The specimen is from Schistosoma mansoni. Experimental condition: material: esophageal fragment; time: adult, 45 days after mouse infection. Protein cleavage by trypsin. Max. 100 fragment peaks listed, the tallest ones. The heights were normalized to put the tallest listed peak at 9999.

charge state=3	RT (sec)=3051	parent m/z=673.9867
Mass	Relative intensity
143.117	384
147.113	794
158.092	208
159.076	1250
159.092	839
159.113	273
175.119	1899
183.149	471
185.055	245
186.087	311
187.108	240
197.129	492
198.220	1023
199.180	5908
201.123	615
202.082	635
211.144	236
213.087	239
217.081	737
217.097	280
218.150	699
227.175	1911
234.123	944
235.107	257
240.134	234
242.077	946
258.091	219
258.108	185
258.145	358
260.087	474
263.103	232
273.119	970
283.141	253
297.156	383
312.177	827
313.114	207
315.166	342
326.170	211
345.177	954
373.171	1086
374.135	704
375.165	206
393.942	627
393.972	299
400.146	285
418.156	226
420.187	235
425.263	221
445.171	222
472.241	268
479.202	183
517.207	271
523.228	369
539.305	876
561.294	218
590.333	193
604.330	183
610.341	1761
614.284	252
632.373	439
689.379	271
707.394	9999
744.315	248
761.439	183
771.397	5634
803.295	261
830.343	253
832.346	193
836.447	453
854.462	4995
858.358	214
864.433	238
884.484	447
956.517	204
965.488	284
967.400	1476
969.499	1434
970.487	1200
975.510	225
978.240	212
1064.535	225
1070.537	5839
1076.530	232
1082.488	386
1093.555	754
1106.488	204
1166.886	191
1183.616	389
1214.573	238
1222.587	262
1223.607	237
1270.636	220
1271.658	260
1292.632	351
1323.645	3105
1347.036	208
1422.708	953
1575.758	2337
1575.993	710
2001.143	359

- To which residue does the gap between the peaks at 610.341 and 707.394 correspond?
  The difference is 97.053, which corresponds to proline (P), residue mass 97.053.

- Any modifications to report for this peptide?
  Negative.

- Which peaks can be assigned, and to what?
  158.092: y1-NH3, 159.076: b2, 175.119: y1, 273.119: b3, 283.141: internal PAN, 297.156: internal NSL-H2O, 312.177: y2, 315.166: internal NSL, 418.156: internal SENS, 420.187: b4, 425.263: y3, 539.305: y4, 610.341: y5, 707.394: y6, 854.462: y7, 1070.537: y9, 1183.616: y10

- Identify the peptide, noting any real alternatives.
  1. SANFSENSLTDFPANIHR, very high
Probable co-eluting peptide: LIDSGIVTEQEFKDEVAK/3 at m/z 674.35, with 147.113: y1, 218.150: y2, 227.175: b2, 689.379: y6, 836.447: y7, 965.488: y8, 1093.555: y9, 1222.587: y10, 1323.645: y11, 1422.708: y12